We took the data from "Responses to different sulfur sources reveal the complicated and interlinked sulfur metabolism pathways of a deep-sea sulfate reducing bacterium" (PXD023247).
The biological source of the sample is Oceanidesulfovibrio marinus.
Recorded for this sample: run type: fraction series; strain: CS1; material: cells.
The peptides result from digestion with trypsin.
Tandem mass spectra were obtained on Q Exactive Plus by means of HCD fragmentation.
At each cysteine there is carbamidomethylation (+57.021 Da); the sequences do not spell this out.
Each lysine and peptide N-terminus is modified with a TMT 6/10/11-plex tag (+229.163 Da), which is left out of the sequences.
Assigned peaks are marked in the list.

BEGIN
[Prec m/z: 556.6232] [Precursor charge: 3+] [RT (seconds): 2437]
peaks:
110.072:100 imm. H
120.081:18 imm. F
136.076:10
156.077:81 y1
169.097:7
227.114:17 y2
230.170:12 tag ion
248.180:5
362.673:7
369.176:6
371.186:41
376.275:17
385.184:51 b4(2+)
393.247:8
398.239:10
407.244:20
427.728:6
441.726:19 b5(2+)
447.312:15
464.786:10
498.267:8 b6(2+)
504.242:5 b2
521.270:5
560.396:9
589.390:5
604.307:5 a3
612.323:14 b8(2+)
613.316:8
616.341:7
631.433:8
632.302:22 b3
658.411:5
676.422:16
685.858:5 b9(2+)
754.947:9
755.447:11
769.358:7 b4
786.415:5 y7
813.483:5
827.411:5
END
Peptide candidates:
- NCQHLIDLFAAH | very high
Modified residues: only the fixed ones | Chemical formula: C71[13C]4H115N20[15N]O20S | Calculated monoisotopic mass: 1666.8453 Da | Precursor error: +1.5 ppm | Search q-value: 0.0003 | Precursor neutral mass: 1666.848 Da | Cleavage: one end was not made by the enzyme